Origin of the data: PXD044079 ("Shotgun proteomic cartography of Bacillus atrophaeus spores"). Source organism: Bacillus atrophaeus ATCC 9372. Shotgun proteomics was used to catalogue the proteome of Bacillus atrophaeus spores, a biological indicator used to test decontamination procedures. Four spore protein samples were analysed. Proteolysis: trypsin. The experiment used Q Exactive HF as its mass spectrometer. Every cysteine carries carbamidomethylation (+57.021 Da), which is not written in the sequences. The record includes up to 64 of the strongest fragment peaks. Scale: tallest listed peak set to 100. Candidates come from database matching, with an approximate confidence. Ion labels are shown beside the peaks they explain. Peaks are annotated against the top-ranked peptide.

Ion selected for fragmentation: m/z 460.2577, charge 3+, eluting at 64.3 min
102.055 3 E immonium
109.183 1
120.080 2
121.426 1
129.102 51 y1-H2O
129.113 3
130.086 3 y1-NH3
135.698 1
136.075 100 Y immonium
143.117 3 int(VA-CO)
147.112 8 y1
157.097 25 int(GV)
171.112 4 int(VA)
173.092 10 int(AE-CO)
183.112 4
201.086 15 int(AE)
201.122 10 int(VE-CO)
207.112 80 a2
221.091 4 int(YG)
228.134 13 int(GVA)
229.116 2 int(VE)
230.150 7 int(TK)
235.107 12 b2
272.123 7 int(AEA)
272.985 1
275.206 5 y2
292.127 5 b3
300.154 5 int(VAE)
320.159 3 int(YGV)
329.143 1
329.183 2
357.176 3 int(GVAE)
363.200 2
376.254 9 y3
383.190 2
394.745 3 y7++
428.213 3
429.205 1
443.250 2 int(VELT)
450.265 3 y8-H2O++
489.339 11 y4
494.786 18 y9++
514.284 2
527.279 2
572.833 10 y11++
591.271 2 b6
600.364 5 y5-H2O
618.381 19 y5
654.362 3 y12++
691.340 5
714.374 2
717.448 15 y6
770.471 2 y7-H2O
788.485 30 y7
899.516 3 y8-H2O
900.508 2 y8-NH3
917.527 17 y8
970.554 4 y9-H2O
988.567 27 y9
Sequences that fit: {"AYGVAEAVELTKK": "99%"}
Modifications: none
Molecular formula: C62H103N15O20
Theoretical neutral mass: 1377.7504 Da
Explained intensity: 94%
Bond coverage: 12 of 12
Protein: Large ribosomal subunit protein uL1 (rplA, A0ABM5M3P5)
Location: 20-32
Organism: Bacillus atrophaeus
Precursor neutral mass: 1377.751 Da
Order not shown by the fragments: none